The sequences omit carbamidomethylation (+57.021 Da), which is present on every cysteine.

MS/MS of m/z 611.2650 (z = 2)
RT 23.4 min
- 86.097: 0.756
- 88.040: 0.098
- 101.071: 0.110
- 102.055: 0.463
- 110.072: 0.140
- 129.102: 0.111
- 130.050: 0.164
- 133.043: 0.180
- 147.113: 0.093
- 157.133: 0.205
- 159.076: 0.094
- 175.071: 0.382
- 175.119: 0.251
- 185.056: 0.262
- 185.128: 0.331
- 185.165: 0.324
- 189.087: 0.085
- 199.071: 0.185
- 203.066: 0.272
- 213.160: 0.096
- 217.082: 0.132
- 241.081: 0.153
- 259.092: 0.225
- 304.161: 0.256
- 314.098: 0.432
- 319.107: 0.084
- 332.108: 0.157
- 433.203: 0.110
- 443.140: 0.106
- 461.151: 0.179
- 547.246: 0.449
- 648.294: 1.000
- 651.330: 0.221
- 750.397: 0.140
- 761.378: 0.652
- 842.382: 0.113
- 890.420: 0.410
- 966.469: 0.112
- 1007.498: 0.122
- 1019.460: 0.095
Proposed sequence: DSEELTNEER
ID confidence: high
PTMs: none; Calculated monoisotopic mass: 1220.5157 Da; Precursor error: -0.2 ppm; Intensity explained: 73%; Organism: Sparus aurata; Measured neutral mass: 1220.515 Da; Stretches of unproven order: D1-S2
Identified fragments: 175.119 y1 +R, 304.161 y2 +E, 433.203 y3 +E, 547.246 y4 +N, 648.294 y5 +T, 761.378 y6 +L, 890.420 y7 +E, 1019.460 y8 +E, 203.066 b2 +DS, 332.108 b3 +E, 461.151 b4 +E, 185.056 b2-18, 314.098 b3-18, 443.140 b4-18, 88.040 a1, 175.071 a2, 189.087 int(SE-28), 199.071 int(SE-18), 217.082 int(SE), 241.081 int(EE-18), 259.092 int(EE), 86.097 immonium L/I, 102.055 immonium E

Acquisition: Biological source: Sparus aurata. Experimental condition: material: skin mucus; treatment: hypoxia. Protein cleavage by trypsin. Instrument = Q Exactive.